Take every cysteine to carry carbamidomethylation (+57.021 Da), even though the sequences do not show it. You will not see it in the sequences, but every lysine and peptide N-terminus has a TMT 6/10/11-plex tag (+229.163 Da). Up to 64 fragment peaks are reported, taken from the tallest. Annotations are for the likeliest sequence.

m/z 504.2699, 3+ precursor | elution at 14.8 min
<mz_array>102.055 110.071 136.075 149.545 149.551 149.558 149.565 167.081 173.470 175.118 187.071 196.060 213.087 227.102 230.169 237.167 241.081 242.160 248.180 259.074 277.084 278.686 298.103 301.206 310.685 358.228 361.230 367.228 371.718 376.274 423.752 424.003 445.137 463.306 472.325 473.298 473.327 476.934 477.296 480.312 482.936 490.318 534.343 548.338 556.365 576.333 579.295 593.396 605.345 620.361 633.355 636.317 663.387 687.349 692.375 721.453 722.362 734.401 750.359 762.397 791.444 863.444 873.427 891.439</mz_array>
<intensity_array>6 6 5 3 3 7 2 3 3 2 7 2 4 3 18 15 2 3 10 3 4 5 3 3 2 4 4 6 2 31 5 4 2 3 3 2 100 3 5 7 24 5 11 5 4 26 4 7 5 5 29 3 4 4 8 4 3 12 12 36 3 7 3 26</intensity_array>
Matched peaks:
ion	m/z
immonium E	102.055
internal GE	187.071
tag ion	230.169
y2^2+	237.167
internal EM[Oxidation]-H2O	259.074
internal EM[Oxidation]	277.084
y3-CH4SO^2+	278.686
b1	301.206
y3^2+	310.685
b2	358.228
y1	376.274
y2	473.327
a3	477.296
prec-CH4SO^3+	482.936
a4	548.338
y3-CH4SO	556.365
b4	576.333
y3	620.361
b5	633.355
a6	734.401
b6	762.397
a7	863.444
b7-H2O	873.427
b7	891.439
ID: AGFAGEEM[Oxidation]PK
Reliability: 99%
Modifications: oxidation on M8 | Intensity explained: 68% | Backbone bonds with an ion: 8 of 9 | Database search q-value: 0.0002 | Residues whose order the peaks leave open: F3-A4

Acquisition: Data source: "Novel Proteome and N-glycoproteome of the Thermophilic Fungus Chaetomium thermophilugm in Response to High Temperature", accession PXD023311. The sample material stems from Thermochaetoides thermophila. Experimental condition: strain: CGMCC 3.17990; material: mycelium; medium: CCM medium; time: 3 days growth; temperature: 30, 50 and 55 °C mixed in one TMT set; fraction: 10. The digest was prepared with trypsin. Fragment spectra were generated by HCD and measured on Q Exactive Plus.